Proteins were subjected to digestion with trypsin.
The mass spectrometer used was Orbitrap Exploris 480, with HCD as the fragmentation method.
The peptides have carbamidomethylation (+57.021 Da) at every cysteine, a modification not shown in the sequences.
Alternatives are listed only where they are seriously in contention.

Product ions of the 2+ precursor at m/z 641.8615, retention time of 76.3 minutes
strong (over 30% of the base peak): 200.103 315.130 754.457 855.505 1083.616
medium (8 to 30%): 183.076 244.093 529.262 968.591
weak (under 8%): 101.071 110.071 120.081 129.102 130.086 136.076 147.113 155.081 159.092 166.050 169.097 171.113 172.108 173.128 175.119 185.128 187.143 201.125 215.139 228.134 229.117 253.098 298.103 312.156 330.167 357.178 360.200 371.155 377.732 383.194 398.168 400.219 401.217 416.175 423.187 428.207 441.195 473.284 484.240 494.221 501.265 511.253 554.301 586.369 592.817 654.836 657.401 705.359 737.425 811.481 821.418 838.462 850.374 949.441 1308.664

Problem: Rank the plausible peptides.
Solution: AQDITPALINAR - 99%

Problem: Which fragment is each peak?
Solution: 101.071 (imm Q) | 169.097 (internal PA) | 172.108 (a2) | 175.119 (y1) | 183.076 (b2-NH3) | 185.128 (internal AL) | 187.143 (internal IT-CO) | 200.103 (b2) | 201.125 (internal DI-CO) | 215.139 (internal IT) | 228.134 (internal IN) | 229.117 (internal DI) | 244.093 (internal QD) | 298.103 (b3-NH3) | 312.156 (internal DIT-H2O) | 315.130 (b3) | 330.167 (internal DIT) | 357.178 (internal QDI) | 360.200 (y3) | 377.732 (y7++) | 473.284 (y4) | 501.265 (a5) | 511.253 (b5-H2O) | 529.262 (b5) | 586.369 (y5) | 657.401 (y6) | 737.425 (y7-NH3) | 754.457 (y7) | 855.505 (y8) | 968.591 (y9) | 1083.616 (y10)